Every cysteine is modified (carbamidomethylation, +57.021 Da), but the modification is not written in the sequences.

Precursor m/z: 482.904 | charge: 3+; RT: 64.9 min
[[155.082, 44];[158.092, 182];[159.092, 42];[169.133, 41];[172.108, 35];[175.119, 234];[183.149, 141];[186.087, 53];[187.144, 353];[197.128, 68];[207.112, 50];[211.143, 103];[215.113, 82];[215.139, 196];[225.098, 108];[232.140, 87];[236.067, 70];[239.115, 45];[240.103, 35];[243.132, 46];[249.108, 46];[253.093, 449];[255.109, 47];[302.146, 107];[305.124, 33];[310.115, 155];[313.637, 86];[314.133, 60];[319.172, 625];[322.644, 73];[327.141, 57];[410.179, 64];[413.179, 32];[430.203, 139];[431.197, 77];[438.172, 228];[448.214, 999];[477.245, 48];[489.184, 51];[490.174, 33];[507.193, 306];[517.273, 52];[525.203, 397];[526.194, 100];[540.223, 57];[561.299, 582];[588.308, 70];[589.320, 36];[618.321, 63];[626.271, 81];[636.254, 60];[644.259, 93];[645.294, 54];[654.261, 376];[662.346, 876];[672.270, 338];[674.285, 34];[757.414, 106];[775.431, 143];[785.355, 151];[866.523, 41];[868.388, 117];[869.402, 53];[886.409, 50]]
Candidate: DHGQSFLTLESGR (99%)
Molecular formula: C61H95N19O22
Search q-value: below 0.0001
Protein match: Glutamate and aspartate transporter subunit periplasmic-binding component of ABC superfamily (gltI, Q1LRE1)
Residues: 183-195
Taxon: Cupriavidus metallidurans
Residues the ladder does not order: D1-H2
Explained peaks:
175.119: y1
232.140: y2
319.172: y3
448.214: y4
561.299: y5
662.346: y6
775.431: y7
253.093: b2
310.115: b3
438.172: b4
525.203: b5
672.270: b6
785.355: b7
886.409: b8
158.092: y1-NH3
215.113: y2-NH3
302.146: y3-NH3
430.203: y4-H2O
757.414: y7-H2O
507.193: b5-H2O
654.261: b6-H2O
868.388: b8-H2O
225.098: a2
410.179: a4
186.087: int. GQ
187.144: int. LT-CO
197.128: int. LT-H2O
215.139: int. LT
243.132: int. LE

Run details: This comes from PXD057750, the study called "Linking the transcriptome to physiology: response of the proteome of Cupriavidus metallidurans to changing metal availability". Sample source (organism): Cupriavidus metallidurans CH34. The enzyme used for digestion was trypsin. The fragmentation method was HCD, and the measurements were made on Orbitrap Exploris 480.